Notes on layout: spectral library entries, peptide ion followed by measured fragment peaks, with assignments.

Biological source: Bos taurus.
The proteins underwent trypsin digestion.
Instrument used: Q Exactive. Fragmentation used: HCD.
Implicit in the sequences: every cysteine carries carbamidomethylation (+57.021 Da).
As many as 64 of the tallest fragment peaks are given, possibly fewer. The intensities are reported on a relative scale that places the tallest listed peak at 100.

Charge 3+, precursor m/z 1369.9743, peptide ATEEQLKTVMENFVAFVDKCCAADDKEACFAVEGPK
```
284.124 / 42.3 "b3-H2O"
301.188 / 100.0 "y3"
302.134 / 27.7 "b3"
369.142 / 22.2 "internal EEQ-H2O"
375.131 / 20.6 "internal MEN"
387.150 / 34.1 "internal EEQ"
412.220 / 22.4 "y4-H2O"
430.232 / 66.7 "y4"
431.178 / 41.0 "b4"
448.204 / 35.4
529.297 / 38.5 "y5"
559.238 / 66.1 "b5"
600.336 / 32.7 "y6"
644.324 / 27.5 "a6"
654.310 / 19.2 "b6-H2O"
655.305 / 27.7 "b6-NH3"
672.319 / 55.8 "b6"
747.393 / 19.0 "y7"
761.365 / 20.4 "b13++"
883.456 / 25.6 "b8-H2O"
901.459 / 60.8 "b8"
907.430 / 24.7 "y8"
978.475 / 44.1 "y9"
982.518 / 39.3 "b9-H2O"
1000.529 / 46.8 "b9"
1028.449 / 46.3 "y18++"
1085.963 / 20.3 "y19++"
1107.514 / 40.1 "y10"
1135.500 / 22.9 "y20++"
1235.606 / 69.2 "y11"
1244.572 / 22.7 "y22++"
1245.048 / 52.5
1245.568 / 29.8
1269.934 / 19.4
1294.569 / 27.2
1350.635 / 77.5 "y12"
1358.641 / 19.5 "y24-H2O++"
1364.296 / 48.3 "parent-NH3+++"
1374.655 / 21.9 "b12"
1380.139 / 22.5
1426.146 / 20.0
1465.667 / 34.0 "y13"
1536.689 / 30.5 "y14"
1554.688 / 34.9 "y27++"
1567.722 / 46.1
1568.736 / 65.8
1570.701 / 22.4
1604.223 / 28.7 "y28++"
1607.759 / 20.6 "y15"
1608.730 / 26.0
1647.226 / 20.1
1654.750 / 60.3 "y29++"
1719.283 / 52.9
1767.797 / 34.9 "y16"
1768.777 / 33.9
1775.830 / 22.8
1905.377 / 20.1
1905.854 / 20.7
1927.796 / 37.6 "y17"
2053.009 / 21.3 "b18"
2055.917 / 27.4 "y18"
2170.931 / 38.8 "y19"
2418.082 / 25.0
2489.062 / 26.6
```
Confidence: 99%